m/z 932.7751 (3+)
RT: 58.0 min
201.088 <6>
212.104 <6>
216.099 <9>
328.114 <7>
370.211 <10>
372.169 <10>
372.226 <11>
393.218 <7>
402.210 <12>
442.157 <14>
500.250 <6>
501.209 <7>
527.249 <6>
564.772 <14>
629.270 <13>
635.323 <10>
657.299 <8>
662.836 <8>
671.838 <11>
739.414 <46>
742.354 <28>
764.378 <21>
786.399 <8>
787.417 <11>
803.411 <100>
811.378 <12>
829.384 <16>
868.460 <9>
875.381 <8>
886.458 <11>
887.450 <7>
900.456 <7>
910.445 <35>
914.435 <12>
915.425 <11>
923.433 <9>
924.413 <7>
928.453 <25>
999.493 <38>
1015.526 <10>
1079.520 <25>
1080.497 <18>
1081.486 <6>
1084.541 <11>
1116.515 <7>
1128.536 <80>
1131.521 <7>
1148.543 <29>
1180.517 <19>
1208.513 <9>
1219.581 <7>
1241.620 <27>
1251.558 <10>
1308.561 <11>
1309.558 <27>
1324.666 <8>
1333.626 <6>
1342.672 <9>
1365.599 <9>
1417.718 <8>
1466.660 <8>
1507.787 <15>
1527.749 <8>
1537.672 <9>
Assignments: nothing assigned
Call: unassigned
Observed mass: 2795.303 Da

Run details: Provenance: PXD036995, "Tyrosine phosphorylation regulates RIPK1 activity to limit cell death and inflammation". The biological source of the sample is Homo sapiens. The sample: strain: HEK293T; material: cells; genotype: overexpression of Flag-tagged human RIPK1; treatment: anti-Flag pull-down of Flag-RIPK1; extract: anti-Flag immunoprecipitate, in-gel tryptic digest. Peptides were produced with trypsin as the protease. How were the spectra acquired? On Orbitrap Fusion, using HCD.